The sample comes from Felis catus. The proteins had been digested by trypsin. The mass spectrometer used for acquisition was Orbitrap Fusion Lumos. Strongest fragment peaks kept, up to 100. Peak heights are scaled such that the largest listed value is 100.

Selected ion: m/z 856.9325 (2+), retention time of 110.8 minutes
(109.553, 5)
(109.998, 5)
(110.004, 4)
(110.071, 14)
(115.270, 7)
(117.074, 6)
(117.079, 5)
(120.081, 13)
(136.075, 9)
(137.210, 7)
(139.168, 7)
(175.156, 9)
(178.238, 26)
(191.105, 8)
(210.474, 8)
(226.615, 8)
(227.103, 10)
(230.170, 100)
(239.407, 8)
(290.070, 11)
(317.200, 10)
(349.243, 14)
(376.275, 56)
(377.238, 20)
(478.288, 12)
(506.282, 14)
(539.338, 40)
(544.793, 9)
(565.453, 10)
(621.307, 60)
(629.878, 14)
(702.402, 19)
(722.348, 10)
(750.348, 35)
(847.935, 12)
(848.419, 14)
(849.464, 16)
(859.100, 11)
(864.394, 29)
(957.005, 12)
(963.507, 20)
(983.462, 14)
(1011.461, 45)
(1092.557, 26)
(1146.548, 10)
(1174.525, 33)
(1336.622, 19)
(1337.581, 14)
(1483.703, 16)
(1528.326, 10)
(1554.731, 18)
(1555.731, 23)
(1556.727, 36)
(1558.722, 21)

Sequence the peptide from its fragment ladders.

The neutral mass is 1711.850 Da for the 2+ precursor at m/z 856.9325.

Reading from the C-terminal end, the y series starts at water plus a proton (19.018):
y1 376.275: +357.257 = K(+229.16)
y2 539.338: +163.063 = Y
y3 702.402: +163.064 = Y
y4 849.464: +147.062 = F
y5 963.507: +114.043 = N
y6 1092.557: +129.050 = E
y8 1336.622: +244.065 = perhaps D + E (order unknown)
Last y ion to whole peptide (MH+): 376.24 = F with the terminal +229.16

b series, reading in from the N-terminus, initial value a proton (1.007):
b1 377.238: +376.231 = F with the terminal +229.16
b2 506.282: +129.044 = E
b3 621.307: +115.025 = D
b4 750.348: +129.041 = E
b5 864.394: +114.046 = N
b6 1011.461: +147.067 = F
b7 1174.525: +163.064 = Y
b8 1337.581: +163.056 = Y
Step from the final b ion to the whole peptide (MH+ - H2O): 357.27 = K(+229.16)

The spectrum matches (+229.16)-FEDENFYYK(+229.16), whose calculated mass is 1711.850 Da.

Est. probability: 0.99
Peak assignments: {"230.170": "intact tag", "621.307": "b(3)+", "376.275": "y(1)+", "1011.461": "b(6)+", "539.338": "y(2)+", "750.348": "b(4)+", "1174.525": "b(7)+", "864.394": "b(5)+", "1092.557": "y(6)+", "377.238": "b(1)+", "963.507": "y(5)+", "702.402": "y(3)+", "1336.622": "y(8)+", "849.464": "y(4)+", "848.419": "precursor-NH3++", "983.462": "a(6)+", "349.243": "a(1)+", "1337.581": "b(8)+", "506.282": "b(2)+", "120.081": "immonium F", "478.288": "a(2)+", "847.935": "precursor-H2O++", "136.075": "immonium Y"}